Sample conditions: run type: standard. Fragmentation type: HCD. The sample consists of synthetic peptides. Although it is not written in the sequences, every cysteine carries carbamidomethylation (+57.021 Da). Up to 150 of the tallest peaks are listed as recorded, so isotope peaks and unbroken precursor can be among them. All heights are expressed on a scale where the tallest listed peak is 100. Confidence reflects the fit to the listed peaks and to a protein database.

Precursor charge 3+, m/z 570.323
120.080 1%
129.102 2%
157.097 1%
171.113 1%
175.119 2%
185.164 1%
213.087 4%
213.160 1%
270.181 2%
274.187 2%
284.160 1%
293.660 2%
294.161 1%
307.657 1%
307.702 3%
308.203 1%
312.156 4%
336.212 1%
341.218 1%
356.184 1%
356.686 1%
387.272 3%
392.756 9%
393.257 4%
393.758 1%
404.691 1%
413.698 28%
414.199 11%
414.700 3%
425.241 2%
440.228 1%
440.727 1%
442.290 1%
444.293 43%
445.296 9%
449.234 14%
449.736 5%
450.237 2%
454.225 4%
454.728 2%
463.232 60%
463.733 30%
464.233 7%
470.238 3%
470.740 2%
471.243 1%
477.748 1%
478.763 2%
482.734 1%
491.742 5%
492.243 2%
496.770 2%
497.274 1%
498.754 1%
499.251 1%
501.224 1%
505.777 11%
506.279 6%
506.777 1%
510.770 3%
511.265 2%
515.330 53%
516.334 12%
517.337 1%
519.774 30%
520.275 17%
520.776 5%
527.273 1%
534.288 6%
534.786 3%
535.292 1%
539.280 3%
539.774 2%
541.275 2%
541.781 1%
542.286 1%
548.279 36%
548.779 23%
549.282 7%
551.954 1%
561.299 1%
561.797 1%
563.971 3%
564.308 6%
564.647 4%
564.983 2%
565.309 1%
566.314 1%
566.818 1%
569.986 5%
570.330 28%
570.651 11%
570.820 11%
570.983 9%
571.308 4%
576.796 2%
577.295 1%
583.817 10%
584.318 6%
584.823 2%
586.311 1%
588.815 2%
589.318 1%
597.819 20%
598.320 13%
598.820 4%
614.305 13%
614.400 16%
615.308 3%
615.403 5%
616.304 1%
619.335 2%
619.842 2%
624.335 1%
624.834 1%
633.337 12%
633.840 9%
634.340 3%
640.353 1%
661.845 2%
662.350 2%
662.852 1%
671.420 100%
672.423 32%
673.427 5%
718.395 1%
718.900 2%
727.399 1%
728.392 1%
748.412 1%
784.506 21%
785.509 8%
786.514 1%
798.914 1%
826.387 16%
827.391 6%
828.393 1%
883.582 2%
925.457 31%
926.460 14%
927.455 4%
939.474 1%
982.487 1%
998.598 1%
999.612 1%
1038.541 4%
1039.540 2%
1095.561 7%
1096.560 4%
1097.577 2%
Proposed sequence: PRCSLPDVLGVAGLVR [confident]
Elemental formula: C74H129N23O21S
Intensity explained: 79%
Bond coverage: 12 of 15
Precursor neutral mass: 1707.947 Da
Fragment ions: int GV-CO (129.102), int GV (157.097), int LG (171.113), y1 (175.119), int VL-CO (185.164), int PD (213.087), int VL (213.160), int VLG (270.181), y2 (274.187), b5^2 (307.657), y6^2 (307.702), y6^2 M+1 (308.203), int PDV (312.156), y7^2 (336.212), int LGVA (341.218), b6^2 (356.184), b6^2 M+1 (356.686), y3 (387.272), y8^2 (392.756), y8^2 M+1 (393.257), y8^2 M+2 (393.758), b7-H2O^2 (404.691), b7^2 (413.698), b7^2 M+1 (414.199), b7^2 M+2 (414.700), int LPDV (425.241), y9^2 (442.290), y4 (444.293), y4 M+1 (445.296), b8-H2O^2 (454.225), b8-H2O^2 M+1 (454.728), b8^2 (463.232), b8^2 M+1 (463.733), b8^2 M+2 (464.233), b4 (501.224), b9-H2O^2 (510.770), b9-NH3^2 (511.265), y5 (515.330), y5 M+1 (516.334), y5 M+2 (517.337), b9^2 (519.774), b9^2 M+1 (520.275), b9^2 M+2 (520.776), b10-H2O^2 (539.280), b10-NH3^2 (539.774), b10^2 (548.279), b10^2 M+1 (548.779), b10^2 M+2 (549.282), a5 (586.311), b11-H2O^2 (588.815), b11-H2O^2 M+1 (589.318), b11^2 (597.819), b11^2 M+1 (598.320), b11^2 M+2 (598.820), b5 (614.305), y6 (614.400), b5 M+1 (615.308), y6 M+1 (615.403), b12-H2O^2 (624.335), b12-H2O^2 M+1 (624.834), b12^2 (633.337), b12^2 M+1 (633.840), b12^2 M+2 (634.340), b13^2 (661.845), b13^2 M+1 (662.350), b13^2 M+2 (662.852), y7 (671.420), y7 M+1 (672.423), y7 M+2 (673.427), b14^2 (718.395), y8 (784.506), y8 M+1 (785.509), y8 M+2 (786.514), b7 (826.387), b7 M+1 (827.391), b7 M+2 (828.393), b8 (925.457), b8 M+1 (926.460), b8 M+2 (927.455), y10 (998.598), b9 (1038.541), b9 M+1 (1039.540), b10 (1095.561), b10 M+1 (1096.560)